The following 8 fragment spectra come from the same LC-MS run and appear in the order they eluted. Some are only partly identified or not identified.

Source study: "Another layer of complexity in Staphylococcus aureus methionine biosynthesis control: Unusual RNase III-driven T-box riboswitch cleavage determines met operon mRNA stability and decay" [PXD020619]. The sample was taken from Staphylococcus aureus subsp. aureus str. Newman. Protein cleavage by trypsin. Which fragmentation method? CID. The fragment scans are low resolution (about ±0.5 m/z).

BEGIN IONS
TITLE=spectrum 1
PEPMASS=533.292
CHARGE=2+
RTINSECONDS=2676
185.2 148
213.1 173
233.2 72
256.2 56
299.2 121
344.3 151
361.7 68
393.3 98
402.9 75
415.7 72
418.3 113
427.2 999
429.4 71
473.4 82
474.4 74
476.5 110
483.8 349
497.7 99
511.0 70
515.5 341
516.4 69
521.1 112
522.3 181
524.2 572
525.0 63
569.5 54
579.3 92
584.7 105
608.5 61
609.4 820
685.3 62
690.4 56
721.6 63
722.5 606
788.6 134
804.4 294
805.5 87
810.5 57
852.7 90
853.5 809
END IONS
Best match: VLMLSEHAR[Label:13C(6)15N(4)]
Match probability: 0.99
Next best: n/a
Intensity explained: 68%
Peak annotations: 185.2 = y1+; 256.2 = y2+; 393.3 = y3+; 522.3 = y4+; 609.4 = y5+; 722.5 = y6+; 361.7 = y6++; 853.5 = y7+; 427.2 = y7++; 483.8 = y8++; 213.1 = b2+; 344.3 = b3+; 810.5 = b7+; 418.3 = y7-H2O++; 429.4 = a4+; 524.2 = prec-H2O++

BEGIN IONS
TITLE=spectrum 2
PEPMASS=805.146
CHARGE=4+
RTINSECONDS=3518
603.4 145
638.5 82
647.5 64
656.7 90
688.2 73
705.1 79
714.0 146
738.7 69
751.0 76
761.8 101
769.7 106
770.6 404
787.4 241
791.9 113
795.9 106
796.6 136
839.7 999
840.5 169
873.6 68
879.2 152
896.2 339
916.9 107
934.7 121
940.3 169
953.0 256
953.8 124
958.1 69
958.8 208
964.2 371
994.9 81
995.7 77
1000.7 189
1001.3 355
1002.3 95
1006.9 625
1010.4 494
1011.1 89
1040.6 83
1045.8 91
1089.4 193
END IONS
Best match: AQQAAIKEEASANNLSDTSQEAQEVQEAKK selected as M+1
Match probability: 0.70
Next best: AQQAAIKEEASAN[Deamidated]NLSDTSQEAQEVQEAKK - 0.05
Peak annotations, assuming the first: 603.4 = y5+; 688.2 = y12++; 738.7 = y13++; 795.9 = y14++; 839.7 = y15++; 896.2 = y16++; 953.0 = y17++; 1010.4 = y18++; 1045.8 = y19++; 1089.4 = y20++; 940.3 = y26+++; 964.2 = y27+++; 1006.9 = y28+++; 1040.6 = b10+; 714.0 = b14++; 770.6 = b15++

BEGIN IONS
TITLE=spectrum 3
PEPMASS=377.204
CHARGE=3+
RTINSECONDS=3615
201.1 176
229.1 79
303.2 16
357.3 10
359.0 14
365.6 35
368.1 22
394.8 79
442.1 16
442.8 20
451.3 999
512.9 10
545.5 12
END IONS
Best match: DLITTWGSTK[Label:13C(6)15N(2)]
Match probability: 0.80
Next best: n/a
Peak annotations: 451.3 = y8++; 229.1 = b2+; 365.6 = b6++; 201.1 = a2+

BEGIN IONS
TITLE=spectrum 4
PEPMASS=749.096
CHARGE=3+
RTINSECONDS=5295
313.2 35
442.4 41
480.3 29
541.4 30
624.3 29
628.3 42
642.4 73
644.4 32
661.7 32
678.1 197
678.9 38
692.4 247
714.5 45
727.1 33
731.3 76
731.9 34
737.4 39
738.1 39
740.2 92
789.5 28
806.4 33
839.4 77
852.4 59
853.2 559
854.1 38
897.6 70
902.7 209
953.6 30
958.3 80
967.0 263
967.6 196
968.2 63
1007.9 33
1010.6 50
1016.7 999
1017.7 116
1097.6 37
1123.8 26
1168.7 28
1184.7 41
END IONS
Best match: NVVEVPVADGIK[Label:13C(6)15N(2)]R[Label:13C(6)15N(4)]PEELINK[Label:13C(6)15N(2)]
Match probability: 0.90
Next best: n/a
Intensity explained: 59%
Peak annotations: 624.3 = y5+; 853.2 = y15++; 902.7 = y16++; 967.0 = y17++; 678.1 = y18+++; 313.2 = b3+; 442.4 = b4+; 541.4 = b5+; 737.4 = b7+; 958.3 = y17-H2O++; 1016.7 = y8+ or y18++

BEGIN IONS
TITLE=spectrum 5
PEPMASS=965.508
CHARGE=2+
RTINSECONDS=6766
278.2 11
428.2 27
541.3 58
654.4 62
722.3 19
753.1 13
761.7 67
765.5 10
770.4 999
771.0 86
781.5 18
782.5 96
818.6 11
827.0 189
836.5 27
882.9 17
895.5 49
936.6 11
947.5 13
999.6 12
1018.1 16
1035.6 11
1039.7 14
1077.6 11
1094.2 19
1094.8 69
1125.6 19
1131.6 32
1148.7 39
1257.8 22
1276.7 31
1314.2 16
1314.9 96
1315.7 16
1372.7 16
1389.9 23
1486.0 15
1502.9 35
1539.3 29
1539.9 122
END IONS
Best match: YNIPQGYQAIQLLQDR[Label:13C(6)15N(4)]
Match probability: 0.99
Next best: n/a
Intensity explained: 85%
Peak annotations: 428.2 = y3+; 541.3 = y4+; 654.4 = y5+; 782.5 = y6+; 895.5 = y7+; 1094.8 = y9+; 1257.8 = y10+; 1314.9 = y11+; 1539.9 = y13+; 770.4 = y13++; 827.0 = y14++; 836.5 = b7+; 1035.6 = b9+; 1148.7 = b10+; 1276.7 = b11+; 1389.9 = b12+; 1502.9 = b13+; 761.7 = y13-H2O++; 1131.6 = b10-NH3+; 1315.7 = y11+ iso1

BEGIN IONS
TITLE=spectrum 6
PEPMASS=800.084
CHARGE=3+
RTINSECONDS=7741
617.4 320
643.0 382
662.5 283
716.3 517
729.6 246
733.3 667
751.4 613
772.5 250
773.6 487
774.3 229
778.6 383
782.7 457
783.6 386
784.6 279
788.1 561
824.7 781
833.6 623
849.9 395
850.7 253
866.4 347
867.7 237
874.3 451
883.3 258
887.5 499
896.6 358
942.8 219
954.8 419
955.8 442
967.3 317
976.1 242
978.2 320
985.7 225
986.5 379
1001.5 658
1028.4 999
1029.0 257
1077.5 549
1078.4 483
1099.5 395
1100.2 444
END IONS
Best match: [Carbamidomethyl]-LGGYDAVGPVLQGLNSPVNDLSR
Match probability: 0.35
Next best: n/a
Peak annotations: 887.5 = y8+; 1001.5 = y9+; 833.6 = y16++; 883.3 = y17++; 976.1 = y19++; 733.3 = b7+; 986.5 = b10+; 1099.5 = b11+; 643.0 = b13++

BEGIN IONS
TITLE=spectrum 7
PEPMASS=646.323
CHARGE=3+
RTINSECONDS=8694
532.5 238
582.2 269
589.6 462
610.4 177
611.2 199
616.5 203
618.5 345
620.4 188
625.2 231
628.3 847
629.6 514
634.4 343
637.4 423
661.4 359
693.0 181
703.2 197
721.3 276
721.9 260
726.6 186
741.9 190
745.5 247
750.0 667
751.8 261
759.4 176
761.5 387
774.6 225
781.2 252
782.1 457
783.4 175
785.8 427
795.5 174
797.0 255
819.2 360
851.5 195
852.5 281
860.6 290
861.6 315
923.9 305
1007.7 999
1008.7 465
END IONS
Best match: EAGSAVDAVFESIQ[Deamidated]NSLAK
Match probability: 0.65
Next best: EAGSAVDAVFESIQN[Deamidated]SLAK - 0.20
Positional isomers that this scan does not fully resolve.
Peak annotations, assuming the first: 532.5 = y5+; 661.4 = y6+; 774.6 = y7+; 861.6 = y8+; 761.5 = y14++; 797.0 = y15++; 582.2 = b12++; 851.5 = b17-H2O++

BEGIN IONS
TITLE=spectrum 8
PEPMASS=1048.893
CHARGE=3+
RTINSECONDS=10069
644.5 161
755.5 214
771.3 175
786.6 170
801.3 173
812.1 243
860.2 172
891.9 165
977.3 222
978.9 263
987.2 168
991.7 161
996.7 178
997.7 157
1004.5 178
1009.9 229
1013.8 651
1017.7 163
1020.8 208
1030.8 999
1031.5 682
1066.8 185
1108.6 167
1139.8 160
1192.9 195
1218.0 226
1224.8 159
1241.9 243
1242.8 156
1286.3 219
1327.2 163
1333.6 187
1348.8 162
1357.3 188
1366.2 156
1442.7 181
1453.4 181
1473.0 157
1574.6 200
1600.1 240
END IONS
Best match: unassigned